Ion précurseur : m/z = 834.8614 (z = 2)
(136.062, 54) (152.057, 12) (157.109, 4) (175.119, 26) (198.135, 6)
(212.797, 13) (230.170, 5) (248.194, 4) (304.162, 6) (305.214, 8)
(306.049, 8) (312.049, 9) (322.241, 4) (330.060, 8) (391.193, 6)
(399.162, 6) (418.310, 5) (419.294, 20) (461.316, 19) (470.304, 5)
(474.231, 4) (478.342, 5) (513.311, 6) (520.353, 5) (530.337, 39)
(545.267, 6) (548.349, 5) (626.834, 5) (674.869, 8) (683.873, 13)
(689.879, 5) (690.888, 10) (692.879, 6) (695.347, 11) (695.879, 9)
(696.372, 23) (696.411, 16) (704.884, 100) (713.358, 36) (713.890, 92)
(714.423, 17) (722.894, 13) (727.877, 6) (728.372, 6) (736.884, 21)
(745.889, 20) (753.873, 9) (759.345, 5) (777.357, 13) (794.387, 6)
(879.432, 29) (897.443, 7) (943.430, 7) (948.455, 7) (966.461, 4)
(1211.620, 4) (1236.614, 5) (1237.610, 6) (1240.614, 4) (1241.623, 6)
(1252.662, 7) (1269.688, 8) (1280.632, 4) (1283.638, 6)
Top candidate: [TMTpro]-RS[Phospho]PS[Phospho]PAAM[Oxidation]SER (high, 85%); alternatively other (very low, 15%)
Molecular formula: C55[13C]7H108N18[15N]2O27P2S
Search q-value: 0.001
Protein's organism: Mus musculus
Neutral mass: 1667.708 Da
Order not fixed by the main ion series: S2-S4, P5-M8
Fragment ions:
530.337 b2-H3PO4
713.358 y7-CH4SO
175.119 y1
461.316 b1
777.357 y7
305.214 intact tag
943.430 y9-H3PO4
794.387 b4-H3PO4
391.193 y3
545.267 y5-CH4SO
304.162 y2
759.345 y7-H2O
157.109 y1-H2O
474.231 y4-CH4SO

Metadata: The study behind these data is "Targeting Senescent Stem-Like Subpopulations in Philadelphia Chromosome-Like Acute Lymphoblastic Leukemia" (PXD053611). Material from Mus musculus was analysed. Conditions of this sample: run type: fraction series; material: leukemia cells from xenograft; health: CRLF2-rearranged Ph-like B-cell acute lymphoblastic leukemia; treatment: ruxolitinib in vivo; extract: TiO2 phosphopeptide enrichment; mixed channels: ruxolitinib 0, 3, 7, 28, 56 days in two xenograft models; fraction: 8. Digestion: trypsin. The instrument in this experiment was Q Exactive HF; ions were fragmented by HCD.